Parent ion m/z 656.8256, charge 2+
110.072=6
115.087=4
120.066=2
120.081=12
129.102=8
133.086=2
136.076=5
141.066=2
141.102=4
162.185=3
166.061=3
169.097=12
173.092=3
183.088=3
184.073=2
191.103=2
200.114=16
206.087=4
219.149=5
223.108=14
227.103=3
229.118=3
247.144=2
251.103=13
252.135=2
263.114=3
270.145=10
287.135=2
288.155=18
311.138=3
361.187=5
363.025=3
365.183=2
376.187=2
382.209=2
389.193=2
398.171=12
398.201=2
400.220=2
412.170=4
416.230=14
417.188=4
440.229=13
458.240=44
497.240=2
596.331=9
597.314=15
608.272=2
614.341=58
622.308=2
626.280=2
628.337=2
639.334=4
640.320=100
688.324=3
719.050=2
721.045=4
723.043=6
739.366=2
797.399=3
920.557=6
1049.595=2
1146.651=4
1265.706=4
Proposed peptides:
#1 SYFVELGTQPAT (99%)
Modifications: none | Precursor mass error: +1.5 ppm | Intensity explained: 19% | Bonds covered: 8 of 11 | Protein match: Apolipoprotein A-II (APOA2, P02652) | Protein's organism: Homo sapiens
Assignments:
  288.155 y3
  223.108 a2
  251.103 b2
  120.081 immonium F
  398.171 b3
  270.145 y3-H2O
  136.076 immonium Y
  173.092 y2-H2O
  191.103 y2
  739.366 b6
  497.240 b4
  626.280 b5
  608.272 b5-H2O
  398.201 y4-H2O
  120.066 y1

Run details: Organism: Homo sapiens. The study characterizes the low molecular weight peptidome of human wound fluids (sterile acute drainage fluid after mastectomy, and dressing fluid from non-infected and infected facial skin graft wounds) to find biomarkers and antimicrobial peptides. No digest: the peptides were measured without adding a protease.